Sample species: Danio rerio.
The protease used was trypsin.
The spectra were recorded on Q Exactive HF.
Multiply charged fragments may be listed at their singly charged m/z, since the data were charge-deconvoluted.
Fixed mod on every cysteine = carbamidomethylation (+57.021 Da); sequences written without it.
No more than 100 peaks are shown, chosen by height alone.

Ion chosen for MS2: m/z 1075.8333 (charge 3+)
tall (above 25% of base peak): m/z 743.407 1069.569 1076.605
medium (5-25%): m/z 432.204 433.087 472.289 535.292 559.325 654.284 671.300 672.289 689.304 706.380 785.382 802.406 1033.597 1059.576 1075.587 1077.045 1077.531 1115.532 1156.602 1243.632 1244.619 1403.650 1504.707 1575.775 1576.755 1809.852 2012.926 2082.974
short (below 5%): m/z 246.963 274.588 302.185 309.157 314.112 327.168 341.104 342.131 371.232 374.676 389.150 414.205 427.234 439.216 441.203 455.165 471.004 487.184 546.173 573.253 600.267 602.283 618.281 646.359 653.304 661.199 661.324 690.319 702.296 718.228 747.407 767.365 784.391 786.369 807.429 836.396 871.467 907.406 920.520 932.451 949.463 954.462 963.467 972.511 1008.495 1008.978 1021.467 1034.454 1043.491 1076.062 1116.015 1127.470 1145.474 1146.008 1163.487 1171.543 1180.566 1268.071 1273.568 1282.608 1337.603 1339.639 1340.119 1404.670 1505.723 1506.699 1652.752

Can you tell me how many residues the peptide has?
The peptide is 31 residues long.

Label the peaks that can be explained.
y_4	472.289
y_5	559.325
y_6	646.359
y_7	743.407
y_8	871.467
y_9	972.511
y_10	1069.569
y_10++	535.292
y_11	1156.602
y_12	1243.632
y_13	1403.650
y_14	1504.707
y_15	1575.775
b_6	618.281
b_7	689.304
b_8	802.406
b_9	949.463
y_8-H2O++	427.234
y_20-NH3++	1043.491
b_5-H2O	487.184
b_6-H2O	600.267
b_7-H2O	671.300
b_7-NH3	672.289
b_8-H2O	784.391
b_8-NH3	785.382
b_9-NH3	932.451
internal PTQ-H2O	309.157
internal PTQ	327.168
internal PED	342.131
internal PEDV	441.203
y_14 M+1	1505.723

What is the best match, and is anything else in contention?
SNSSELAIFSSSPEDVATCSSPTQPSSPTVR, 99%

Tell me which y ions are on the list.
y4, y5, y6, y7, y8, y9, y10, y11, y12, y13, y14 and y15.

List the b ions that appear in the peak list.
b6, b7, b8 and b9.